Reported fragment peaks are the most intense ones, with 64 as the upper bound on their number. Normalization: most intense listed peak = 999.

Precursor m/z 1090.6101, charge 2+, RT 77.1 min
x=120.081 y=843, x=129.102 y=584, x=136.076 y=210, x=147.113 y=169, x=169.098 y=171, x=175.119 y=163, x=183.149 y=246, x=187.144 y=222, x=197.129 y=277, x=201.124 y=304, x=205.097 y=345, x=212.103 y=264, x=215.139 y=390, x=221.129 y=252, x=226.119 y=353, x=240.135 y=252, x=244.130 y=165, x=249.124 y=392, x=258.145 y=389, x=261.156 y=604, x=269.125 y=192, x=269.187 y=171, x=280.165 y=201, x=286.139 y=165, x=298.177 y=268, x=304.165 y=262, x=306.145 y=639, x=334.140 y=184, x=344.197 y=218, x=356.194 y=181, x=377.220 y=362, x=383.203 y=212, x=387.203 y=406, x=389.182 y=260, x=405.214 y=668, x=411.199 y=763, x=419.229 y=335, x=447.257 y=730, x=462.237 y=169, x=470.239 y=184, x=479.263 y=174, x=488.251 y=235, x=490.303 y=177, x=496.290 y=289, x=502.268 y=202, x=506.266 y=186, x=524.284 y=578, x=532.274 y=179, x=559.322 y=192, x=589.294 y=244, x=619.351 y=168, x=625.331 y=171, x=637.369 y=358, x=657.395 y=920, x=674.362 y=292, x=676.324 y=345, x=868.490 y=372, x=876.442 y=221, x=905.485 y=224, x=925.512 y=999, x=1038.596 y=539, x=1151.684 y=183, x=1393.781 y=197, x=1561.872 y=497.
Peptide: ITFGVTPAGGGAILGPNPISVNK (99%)
Formula: C99H162N26O29
Share of listed intensity explained: 59%
Neutral mass: 2179.206 Da
Order taken from the database: I1-T2, F3-G4, V5-T6, P7-A8, G9-A12, P16-N17, P18-I19, S20-V21
Ions assigned: 925.512 y9; 657.395 y6; 120.081 imm F; 411.199 internal-PAGGGA; 447.257 y4; 405.214 internal-TFGV; 306.145 internal-TFG; 261.156 y2; 129.102 y1-H2O; 1038.596 y10; 1561.872 y17; 215.139 b2; 258.145 internal-GVT; 868.490 y8; 226.119 internal-PAG; 419.229 b4; 197.129 b2-H2O; 298.177 internal-VTP; 304.165 internal-FGV; 240.135 internal-GVT-H2O; 187.144 a2; 344.197 b3-H2O; 280.165 internal-VTP-H2O; 1393.781 y15; 269.125 internal-GPN; 1151.684 y11; 147.113 y1; 619.351 b6; 244.130 y2-NH3
Another precursor seems to contribute: GIDFAIEQGEFVSISGPSGSGK (2+), giving 286.139 b3; 532.274 y6; 589.294 y7; 676.324 y8; 876.442 y10

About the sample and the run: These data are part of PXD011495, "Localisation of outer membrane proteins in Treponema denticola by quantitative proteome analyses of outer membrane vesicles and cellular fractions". Species sampled: Treponema denticola ATCC 35405. Sample details: strain: ATCC 35405. Enzyme used for proteolysis: trypsin. Fragment spectra were generated by HCD and measured on Q Exactive.